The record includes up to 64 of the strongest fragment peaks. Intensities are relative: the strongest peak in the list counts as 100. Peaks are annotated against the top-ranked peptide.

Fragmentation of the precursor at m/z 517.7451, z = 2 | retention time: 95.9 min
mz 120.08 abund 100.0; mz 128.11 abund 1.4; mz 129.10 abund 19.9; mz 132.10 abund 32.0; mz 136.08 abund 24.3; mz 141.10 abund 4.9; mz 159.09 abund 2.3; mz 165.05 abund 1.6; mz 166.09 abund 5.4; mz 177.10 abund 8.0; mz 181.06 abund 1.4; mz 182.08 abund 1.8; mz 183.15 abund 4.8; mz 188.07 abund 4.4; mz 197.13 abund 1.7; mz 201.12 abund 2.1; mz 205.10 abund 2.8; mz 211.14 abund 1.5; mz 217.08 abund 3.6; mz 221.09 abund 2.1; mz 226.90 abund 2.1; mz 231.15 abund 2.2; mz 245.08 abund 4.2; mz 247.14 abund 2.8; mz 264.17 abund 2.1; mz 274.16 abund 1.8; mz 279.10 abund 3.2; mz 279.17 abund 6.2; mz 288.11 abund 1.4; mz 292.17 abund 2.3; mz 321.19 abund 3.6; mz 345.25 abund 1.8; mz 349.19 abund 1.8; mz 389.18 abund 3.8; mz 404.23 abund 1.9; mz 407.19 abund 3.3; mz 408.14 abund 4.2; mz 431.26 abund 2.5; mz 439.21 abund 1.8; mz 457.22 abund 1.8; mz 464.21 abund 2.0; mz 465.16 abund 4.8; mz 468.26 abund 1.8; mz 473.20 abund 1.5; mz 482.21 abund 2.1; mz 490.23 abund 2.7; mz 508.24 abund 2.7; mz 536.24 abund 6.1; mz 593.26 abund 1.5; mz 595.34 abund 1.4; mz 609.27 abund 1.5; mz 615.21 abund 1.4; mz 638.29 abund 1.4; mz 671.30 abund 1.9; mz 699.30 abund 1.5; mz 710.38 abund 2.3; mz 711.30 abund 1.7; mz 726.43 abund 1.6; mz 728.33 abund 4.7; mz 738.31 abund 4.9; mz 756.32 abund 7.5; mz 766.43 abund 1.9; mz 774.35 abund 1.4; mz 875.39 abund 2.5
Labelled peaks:
| m/z | ion |
|---|---|
| 132.10 | y1 +L |
| 279.17 | y2 +F |
| 292.17 | b2 +KY |
| 407.19 | b3 +D |
| 536.24 | b4 +E |
| 699.30 | b5 +Y |
| 756.32 | b6 +G |
| 274.16 | b2-H2O |
| 389.18 | b3-H2O |
| 738.31 | b6-H2O |
| 264.17 | a2 |
| 508.24 | a4 |
| 671.30 | a5 |
| 728.33 | a6 |
| 177.10 | internal GF-CO |
| 205.10 | internal GF |
| 217.08 | internal DE-CO |
| 221.09 | internal YG |
| 245.08 | internal DE |
| 279.10 | internal YD |
| 408.14 | internal YDE |
| 465.16 | internal DEYG |
| 120.08 | immonium F |
| 136.08 | immonium Y |
Peptide call: KYDEYGFL
Confidence: confident, 99%
Could also be: none
Elemental formula: C50H67N9O15
Backbone bonds with an ion: 6 of 7
Protein: TBC1 domain family member 2A (TBC1D2, Q9BYX2)
Location: 559-566
Organism: Homo sapiens
Measured neutral mass: 1033.476 Da
Order not shown by the fragments: K1-Y2

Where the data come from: The biological source of the sample is Homo sapiens. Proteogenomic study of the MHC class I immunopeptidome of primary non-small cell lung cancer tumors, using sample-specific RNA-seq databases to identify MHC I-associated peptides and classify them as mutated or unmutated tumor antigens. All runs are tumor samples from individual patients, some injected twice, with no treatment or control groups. Frozen tumor tissue homogenized in CHAPS lysis buffer; MHC I complexes immunoprecipitated with W6/32 antibody beads, acid-eluted, peptides desalted on C18 stage tips; label-free nanoLC-MS/MS (C18, positive mode) on Q Exactive HF or Orbitrap Exploris 480. Recorded for this sample: material: lung tumor tissue; clinical group: non-small cell lung carcinoma; extract: MHC class I immunoprecipitation (W6/32), eluted peptides. Digestion enzyme: none used.